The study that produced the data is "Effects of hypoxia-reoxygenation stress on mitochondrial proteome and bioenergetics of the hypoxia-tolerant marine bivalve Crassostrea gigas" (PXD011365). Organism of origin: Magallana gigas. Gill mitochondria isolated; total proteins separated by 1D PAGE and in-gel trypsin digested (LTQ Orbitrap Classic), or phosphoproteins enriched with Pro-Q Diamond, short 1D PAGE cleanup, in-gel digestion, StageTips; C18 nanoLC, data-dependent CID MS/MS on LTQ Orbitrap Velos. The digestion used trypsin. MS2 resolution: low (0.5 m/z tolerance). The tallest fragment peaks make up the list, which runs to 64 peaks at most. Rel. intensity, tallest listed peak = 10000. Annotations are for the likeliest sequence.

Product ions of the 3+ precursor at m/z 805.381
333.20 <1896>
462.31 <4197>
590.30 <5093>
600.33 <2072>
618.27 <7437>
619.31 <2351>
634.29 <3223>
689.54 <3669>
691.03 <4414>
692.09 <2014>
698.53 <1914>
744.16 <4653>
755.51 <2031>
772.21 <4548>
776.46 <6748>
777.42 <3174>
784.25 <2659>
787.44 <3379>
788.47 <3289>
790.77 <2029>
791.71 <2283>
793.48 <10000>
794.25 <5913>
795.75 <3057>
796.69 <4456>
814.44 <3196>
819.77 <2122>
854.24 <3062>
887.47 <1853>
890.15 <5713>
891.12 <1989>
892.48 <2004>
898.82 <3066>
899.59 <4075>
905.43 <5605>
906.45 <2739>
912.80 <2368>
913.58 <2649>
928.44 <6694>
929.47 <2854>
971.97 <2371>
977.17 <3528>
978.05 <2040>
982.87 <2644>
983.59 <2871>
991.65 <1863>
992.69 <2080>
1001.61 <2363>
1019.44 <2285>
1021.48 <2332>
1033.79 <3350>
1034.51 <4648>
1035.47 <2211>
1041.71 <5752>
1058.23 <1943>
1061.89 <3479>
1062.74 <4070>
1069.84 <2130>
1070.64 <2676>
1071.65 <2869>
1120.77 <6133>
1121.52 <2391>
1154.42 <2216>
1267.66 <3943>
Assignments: [(333.20, "y3"), (462.31, "y4"), (590.30, "y5"), (600.33, "b6-H2O"), (618.27, "b6"), (619.31, "b6 iso1"), (634.29, "b12^2+"), (691.03, "b13^2+"), (744.16, "y12^2+"), (755.51, "b14^2+"), (776.46, "y6"), (777.42, "y6 iso1"), (814.44, "b8"), (887.47, "y7-H2O"), (898.82, "y15^2+"), (905.43, "y7"), (906.45, "y7 iso1"), (928.44, "b9"), (929.47, "b9 iso1"), (977.17, "b17^2+"), (1034.51, "y8"), (1035.47, "y8 iso1"), (1041.71, "b18^2+"), (1120.77, "b20^2+"), (1154.42, "b11"), (1267.66, "b12")]
Putative peptide: C[+57.0215]LSAGEPVNPELLEEWQEGTR
Estimated confidence: confident
Chemical formula: C103H160N28O37S
Theoretical neutral mass: 2413.1220 Da
Bond coverage: 12 of 20
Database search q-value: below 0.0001
Neutral mass: 2413.121 Da
Order not fixed by the main ion series: C1-E6, P7-V8, P10-E11, G19-T20